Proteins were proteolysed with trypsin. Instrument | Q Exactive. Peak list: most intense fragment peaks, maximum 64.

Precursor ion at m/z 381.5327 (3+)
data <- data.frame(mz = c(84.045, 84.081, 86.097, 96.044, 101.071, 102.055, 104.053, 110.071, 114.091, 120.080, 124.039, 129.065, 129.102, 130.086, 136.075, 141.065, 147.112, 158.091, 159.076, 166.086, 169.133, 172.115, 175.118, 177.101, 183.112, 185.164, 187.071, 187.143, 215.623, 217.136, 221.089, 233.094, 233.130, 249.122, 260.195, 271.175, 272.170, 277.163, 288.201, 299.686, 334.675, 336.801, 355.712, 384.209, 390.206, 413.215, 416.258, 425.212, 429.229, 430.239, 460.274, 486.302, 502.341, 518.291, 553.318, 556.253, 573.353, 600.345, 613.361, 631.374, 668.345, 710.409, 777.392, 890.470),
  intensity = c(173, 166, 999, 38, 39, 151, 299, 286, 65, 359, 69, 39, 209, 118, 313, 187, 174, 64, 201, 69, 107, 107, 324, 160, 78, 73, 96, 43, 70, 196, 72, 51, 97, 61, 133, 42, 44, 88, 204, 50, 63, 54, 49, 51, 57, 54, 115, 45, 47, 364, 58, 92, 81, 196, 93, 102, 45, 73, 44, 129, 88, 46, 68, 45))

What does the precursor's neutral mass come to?
It is 1141.576 Da, since (m/z − 1.00728) × 3 gives that value.

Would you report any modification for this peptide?
Yes, report oxidation on M4.

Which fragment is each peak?
- L/I immonium, 86.097
- M immonium, 104.053
- H immonium, 110.071
- y1-H2O, 129.102
- a2, 159.076
- y1, 147.112
- E-H2O immonium, 84.045
- K-NH3 immonium, 84.081
- E immonium, 102.055
- y2, 260.195
- y1-NH3, 130.086
- b2, 187.071
- y4, 460.274
- y6²⁺, 355.712
- y7²⁺, 429.229
- y5, 573.353

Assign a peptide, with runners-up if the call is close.
1. GEVM(+15.99)HLAELK (0.99)

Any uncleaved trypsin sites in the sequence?
The peptide contains none.